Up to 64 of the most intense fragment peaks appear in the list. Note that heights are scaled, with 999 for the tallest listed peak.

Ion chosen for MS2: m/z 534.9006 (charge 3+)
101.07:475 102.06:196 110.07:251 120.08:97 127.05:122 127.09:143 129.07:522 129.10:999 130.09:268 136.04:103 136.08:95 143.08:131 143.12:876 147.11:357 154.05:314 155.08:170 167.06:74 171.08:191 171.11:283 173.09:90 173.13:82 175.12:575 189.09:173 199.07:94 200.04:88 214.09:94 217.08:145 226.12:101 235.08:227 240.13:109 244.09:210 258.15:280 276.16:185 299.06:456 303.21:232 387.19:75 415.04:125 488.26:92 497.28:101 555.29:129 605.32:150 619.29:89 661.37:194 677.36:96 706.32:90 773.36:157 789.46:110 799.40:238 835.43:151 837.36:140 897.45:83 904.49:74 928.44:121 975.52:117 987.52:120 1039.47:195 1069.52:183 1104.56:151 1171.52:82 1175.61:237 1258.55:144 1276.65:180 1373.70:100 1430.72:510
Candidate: AGDTSDQEGHSLEEK
Match confidence: 99%
Molecular formula: C63H99N19O30; Explained intensity: 36%; Bonds covered: 9 of 14; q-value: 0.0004; Protein: ETS-related transcription factor Elf-4 (ELF4, Q99607); Position in protein: 147-161; Taxon: Homo sapiens; Order not shown by the fragments: A1-G2, D6-Q7, G9-H10, S11-E13
Interpreted peaks: {"a2": 101.07, "imm(E)": 102.06, "imm(H)": 110.07, "b2": 129.07, "y1-18": 129.10, "y1-17": 130.09, "y1": 147.11, "b3": 244.09, "y2-18": 258.15, "y2": 276.16, "y3-18": 387.19, "y5": 605.32, "y7": 799.40, "y8": 928.44, "y9-17": 1039.47, "y10": 1171.52, "y11": 1258.55}

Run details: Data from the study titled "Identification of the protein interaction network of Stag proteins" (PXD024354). Sample: Homo sapiens. Sample details: strain: HCT116 RAD21-mAID-mClover OsTIR1; material: chromatin-bound protein immunoprecipitate. Digest: trypsin. Instrument used: Q Exactive. Fragment peaks have been charge-reduced to 1+ wherever their charge could be determined.